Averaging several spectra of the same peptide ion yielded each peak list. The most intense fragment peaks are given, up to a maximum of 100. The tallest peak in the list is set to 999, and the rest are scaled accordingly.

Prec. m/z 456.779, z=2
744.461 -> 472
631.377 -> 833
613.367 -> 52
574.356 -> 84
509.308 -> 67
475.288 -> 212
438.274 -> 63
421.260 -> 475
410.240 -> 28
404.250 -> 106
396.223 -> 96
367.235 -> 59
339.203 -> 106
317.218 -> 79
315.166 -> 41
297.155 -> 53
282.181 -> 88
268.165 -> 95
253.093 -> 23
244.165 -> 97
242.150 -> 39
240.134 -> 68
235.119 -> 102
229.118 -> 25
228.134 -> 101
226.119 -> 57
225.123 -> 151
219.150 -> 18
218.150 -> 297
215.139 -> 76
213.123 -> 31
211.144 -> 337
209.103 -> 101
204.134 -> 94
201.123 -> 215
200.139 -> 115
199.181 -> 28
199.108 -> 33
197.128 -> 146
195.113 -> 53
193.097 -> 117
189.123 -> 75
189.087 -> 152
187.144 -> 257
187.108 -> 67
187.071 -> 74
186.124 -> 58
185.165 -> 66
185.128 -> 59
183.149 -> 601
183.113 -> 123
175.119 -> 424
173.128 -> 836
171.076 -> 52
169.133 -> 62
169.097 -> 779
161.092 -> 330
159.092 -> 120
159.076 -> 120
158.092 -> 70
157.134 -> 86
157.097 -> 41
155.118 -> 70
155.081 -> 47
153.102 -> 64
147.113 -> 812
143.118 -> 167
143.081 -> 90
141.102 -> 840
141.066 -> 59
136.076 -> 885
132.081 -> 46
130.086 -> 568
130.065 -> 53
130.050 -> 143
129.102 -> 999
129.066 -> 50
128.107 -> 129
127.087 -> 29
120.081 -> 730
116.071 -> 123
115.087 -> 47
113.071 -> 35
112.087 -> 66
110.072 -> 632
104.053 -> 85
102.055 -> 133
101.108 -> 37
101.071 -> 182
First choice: APLGVASVAK - 0.99
Modifications: none | Backbone bonds with an ion: 9 of 9
Ions assigned: 101.11 -> K immonium, 129.10 -> y1-H2O, 130.09 -> y1-NH3, 141.10 -> a2, 147.11 -> y1, 169.10 -> b2, 200.14 -> y2-H2O, 201.12 -> y2-NH3, 218.15 -> y2, 219.15 -> y2 isotope, 228.13 -> int(GVA), 268.17 -> int(PLG), 282.18 -> b3, 315.17 -> int(GVAS), 317.22 -> y3, 339.20 -> b4, 367.24 -> int(PLGV), 404.25 -> y4, 421.26 -> y9 2+, 438.27 -> b5, 475.29 -> y5, 509.31 -> b6, 574.36 -> y6, 613.37 -> y7-H2O, 631.38 -> y7, 744.46 -> y8

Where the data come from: Organism(s): Escherichia coli. Fragmented using HCD.